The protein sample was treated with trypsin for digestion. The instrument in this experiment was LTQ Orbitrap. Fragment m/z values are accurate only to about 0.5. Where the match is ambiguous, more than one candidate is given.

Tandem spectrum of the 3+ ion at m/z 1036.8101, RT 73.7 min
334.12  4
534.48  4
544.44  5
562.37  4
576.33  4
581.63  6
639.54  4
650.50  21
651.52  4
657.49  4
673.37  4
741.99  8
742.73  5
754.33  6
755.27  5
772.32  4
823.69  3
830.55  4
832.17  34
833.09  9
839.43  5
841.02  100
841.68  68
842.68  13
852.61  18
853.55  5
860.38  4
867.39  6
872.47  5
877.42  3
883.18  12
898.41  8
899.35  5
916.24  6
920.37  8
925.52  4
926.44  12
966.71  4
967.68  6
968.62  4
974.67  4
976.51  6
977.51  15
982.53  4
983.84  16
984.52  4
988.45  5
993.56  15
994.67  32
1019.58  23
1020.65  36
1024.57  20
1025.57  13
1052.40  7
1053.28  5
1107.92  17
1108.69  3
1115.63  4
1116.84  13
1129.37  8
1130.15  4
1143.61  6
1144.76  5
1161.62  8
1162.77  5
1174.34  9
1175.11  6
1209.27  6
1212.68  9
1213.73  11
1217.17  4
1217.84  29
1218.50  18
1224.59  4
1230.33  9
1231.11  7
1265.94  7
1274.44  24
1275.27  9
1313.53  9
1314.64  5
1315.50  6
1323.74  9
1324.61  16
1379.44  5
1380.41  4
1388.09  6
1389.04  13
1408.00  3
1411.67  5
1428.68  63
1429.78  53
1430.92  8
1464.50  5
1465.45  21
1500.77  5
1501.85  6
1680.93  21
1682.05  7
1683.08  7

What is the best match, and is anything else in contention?
* FWEVISDEHGIDPTGTYHGDSDLQLDR[+6.0201], 99%

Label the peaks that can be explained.
y5 at 650.50, y7 at 852.61, y8 at 967.68, y9 at 1024.57, y10 at 1161.62, y11 at 1324.61, y13^2+ at 741.99, y15 at 1680.93, y15^2+ at 841.02, y16^2+ at 898.41, y18^2+ at 983.84, y20^2+ at 1116.84, y21^2+ at 1174.34, y22^2+ at 1217.84, y23^2+ at 1274.44, y24^2+ at 1323.74, y24^3+ at 883.18, b2 at 334.12, b4 at 562.37, b7 at 877.42, b11 at 1313.53, b12 at 1428.68, b22^2+ at 1230.33, y15-H2O^2+ at 832.17, y5 iso1 at 651.52, y7 iso1 at 853.55, y8 iso1 at 968.62, y9 iso1 at 1025.57, y10 iso1 at 1162.77, b11 iso1 at 1314.64, b12 iso1 at 1429.78, y15 iso1 at 1682.05

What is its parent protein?
Tubulin beta-5 chain (Tubb5, P99024), residues 20 to 46.

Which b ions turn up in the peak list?
b2, b4, b7, b11, b12 and b22.

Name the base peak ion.
m/z 841.02: y15^2+, the last 15 residues (PTGTYHGDSDLQLDR), charge 2+.

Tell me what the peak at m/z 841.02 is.
For m/z 841.02, the assignment is y15^2+: the last 15 residues (PTGTYHGDSDLQLDR), charge 2+.